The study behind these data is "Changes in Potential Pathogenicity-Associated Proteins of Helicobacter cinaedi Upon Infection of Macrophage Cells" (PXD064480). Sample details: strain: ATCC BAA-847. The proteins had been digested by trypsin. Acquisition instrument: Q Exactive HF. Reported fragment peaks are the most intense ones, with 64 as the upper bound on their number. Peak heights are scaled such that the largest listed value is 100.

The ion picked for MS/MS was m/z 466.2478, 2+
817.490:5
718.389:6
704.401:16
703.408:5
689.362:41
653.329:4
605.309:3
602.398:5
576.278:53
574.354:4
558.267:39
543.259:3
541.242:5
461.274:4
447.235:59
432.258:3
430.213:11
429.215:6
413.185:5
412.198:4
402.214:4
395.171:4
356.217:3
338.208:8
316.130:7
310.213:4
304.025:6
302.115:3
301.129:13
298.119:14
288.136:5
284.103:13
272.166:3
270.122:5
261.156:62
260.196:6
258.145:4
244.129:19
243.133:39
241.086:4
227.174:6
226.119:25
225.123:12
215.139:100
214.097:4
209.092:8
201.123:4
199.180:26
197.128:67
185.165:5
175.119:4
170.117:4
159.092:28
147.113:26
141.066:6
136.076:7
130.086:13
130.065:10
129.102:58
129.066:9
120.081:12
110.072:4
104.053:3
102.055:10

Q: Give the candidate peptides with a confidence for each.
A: {"ELLEWNK": "near certain"}

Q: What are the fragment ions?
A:
a1: 102.055
y1-H2O: 129.102
y1-NH3: 130.086
y1: 147.113
imm(W): 159.092
int. LL-CO: 199.180
a2: 215.139
b2-H2O: 225.123
int. LL: 227.174
b2: 243.133
y2-NH3: 244.129
y2: 261.156
int. EW-CO: 288.136
int. EW-H2O: 298.119
int. WN: 301.129
int. EW: 316.130
b3-H2O: 338.208
b3: 356.217
int. LEW: 429.215
y3-NH3: 430.213
y3: 447.235
int. LEWN: 543.259
y4-H2O: 558.267
y4: 576.278
b5-H2O: 653.329
y5: 689.362

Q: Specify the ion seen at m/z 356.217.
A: The ion b3 gives the peak at m/z 356.217; it corresponds to the first 3 residues (ELL), charge 1+.

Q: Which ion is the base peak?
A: The signal at m/z 215.139 is annotated a2: the first 2 residues (EL), charge 1+, minus CO.

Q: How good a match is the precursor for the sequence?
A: Theory gives m/z 466.2478; the error is then 0.0 ppm.